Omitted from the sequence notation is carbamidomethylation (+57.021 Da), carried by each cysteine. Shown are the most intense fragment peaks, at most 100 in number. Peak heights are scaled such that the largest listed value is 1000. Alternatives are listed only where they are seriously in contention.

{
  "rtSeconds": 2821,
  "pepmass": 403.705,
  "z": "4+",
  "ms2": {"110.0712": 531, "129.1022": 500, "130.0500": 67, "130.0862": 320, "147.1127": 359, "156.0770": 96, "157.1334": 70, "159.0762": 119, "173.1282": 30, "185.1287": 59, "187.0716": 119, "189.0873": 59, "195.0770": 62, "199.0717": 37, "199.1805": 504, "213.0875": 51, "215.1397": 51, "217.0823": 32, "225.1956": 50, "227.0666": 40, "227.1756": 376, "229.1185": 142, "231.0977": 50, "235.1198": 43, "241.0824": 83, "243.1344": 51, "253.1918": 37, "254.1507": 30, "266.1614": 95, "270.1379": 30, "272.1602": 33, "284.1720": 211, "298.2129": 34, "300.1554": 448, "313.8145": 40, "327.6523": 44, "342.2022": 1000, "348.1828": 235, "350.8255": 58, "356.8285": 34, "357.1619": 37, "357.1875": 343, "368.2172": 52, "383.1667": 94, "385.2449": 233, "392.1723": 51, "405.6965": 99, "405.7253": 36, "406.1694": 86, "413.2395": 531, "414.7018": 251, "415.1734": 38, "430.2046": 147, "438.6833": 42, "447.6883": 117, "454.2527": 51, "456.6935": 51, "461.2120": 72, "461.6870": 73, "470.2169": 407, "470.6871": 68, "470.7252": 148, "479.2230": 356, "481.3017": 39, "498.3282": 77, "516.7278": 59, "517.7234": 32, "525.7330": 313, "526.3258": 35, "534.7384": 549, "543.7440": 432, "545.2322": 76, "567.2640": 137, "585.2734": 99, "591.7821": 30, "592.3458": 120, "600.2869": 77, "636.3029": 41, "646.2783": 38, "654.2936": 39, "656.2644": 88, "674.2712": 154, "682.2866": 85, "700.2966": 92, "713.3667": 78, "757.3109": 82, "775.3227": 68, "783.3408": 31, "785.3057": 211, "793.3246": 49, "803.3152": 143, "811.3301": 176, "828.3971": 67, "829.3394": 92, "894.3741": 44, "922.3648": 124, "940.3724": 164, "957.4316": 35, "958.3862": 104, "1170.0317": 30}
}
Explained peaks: 147.1127 y1 +K, 284.1720 y2 +H, 713.3667 y6, 357.1875 y6^2, 828.3971 y7 +D, 414.7018 y7^2, 957.4316 y8 +E, 479.2230 y8^2, 543.7440 y9^2 +E, 227.1756 b2 +LL, 342.2022 b3 +D, 413.2395 b4 +A, 526.3258 b5 +L, 129.1022 y1-H2O, 130.0862 y1-NH3, 266.1614 y2-H2O, 348.1828 y6-H2O^2, 405.6965 y7-H2O^2, 470.2169 y8-H2O^2, 534.7384 y9-H2O^2, 591.7821 b11-NH3^2, 199.1805 a2, 385.2449 a4, 498.3282 a5, 157.1334 int AL-CO, 159.0762 int DA-CO, 185.1287 int AL, 187.0716 int DA, 215.1397 int LE-CO, 229.1185 int LD, 243.1344 int LE, 300.1554 int LDA, 430.2046 int SRGE, 110.0712 imm(H)
Interpretation: LLDALEEDSRGEHK
P(correct): 99%
Alternative assignments: n/a
Mods: none; Calculated mass: 1610.7900 Da; Matched intensity: 65%; Stretches of unproven order: S9-E12

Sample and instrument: Protease for the digest: trypsin. Which instrument and fragmentation? Orbitrap Exploris 480 and HCD.